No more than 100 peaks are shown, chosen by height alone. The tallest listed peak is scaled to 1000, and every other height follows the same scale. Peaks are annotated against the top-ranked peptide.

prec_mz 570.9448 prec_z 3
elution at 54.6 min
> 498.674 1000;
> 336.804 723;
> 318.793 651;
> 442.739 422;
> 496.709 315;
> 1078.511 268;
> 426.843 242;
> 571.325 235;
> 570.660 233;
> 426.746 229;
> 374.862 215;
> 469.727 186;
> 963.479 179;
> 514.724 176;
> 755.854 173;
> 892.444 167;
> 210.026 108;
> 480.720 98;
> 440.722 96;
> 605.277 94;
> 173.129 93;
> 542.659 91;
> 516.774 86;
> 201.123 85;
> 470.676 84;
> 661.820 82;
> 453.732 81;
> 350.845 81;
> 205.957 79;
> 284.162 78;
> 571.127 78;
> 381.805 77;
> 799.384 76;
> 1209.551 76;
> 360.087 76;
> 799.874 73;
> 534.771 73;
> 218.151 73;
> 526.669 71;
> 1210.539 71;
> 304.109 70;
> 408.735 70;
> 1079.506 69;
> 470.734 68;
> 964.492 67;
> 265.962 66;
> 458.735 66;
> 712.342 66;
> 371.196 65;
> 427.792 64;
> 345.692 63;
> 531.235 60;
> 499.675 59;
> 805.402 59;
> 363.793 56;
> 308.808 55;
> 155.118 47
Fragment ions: 173.129 [a2], 201.123 [b2], 218.151 [y2], 345.692 [y6 2+], 371.196 [b4-H2O], 531.235 [y10-NH3 2+], 605.277 [y11 2+], 661.820 [y12 2+], 712.342 [y13 2+], 755.854 [y14 2+], 799.384 [y15 2+], 805.402 [y7], 892.444 [y8], 963.479 [y9], 1078.511 [y10], 1079.506 [y10 13C], 1209.551 [y11]
ID: LSSTLMDASDSKQEAK, probability 99%
Mods: none; Elemental formula: C69H119N19O29S; Theoretical neutral mass: 1709.8142 Da; Backbone bonds with an ion: 11 of 15; Residues the ladder does not order: S11-E14, A15-K16

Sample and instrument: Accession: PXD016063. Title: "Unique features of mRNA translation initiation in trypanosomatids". The study's record names Leishmania tarentolae and Trypanosoma cruzi strain CL Brener. Digestion: trypsin. The peptides were measured on Q Exactive.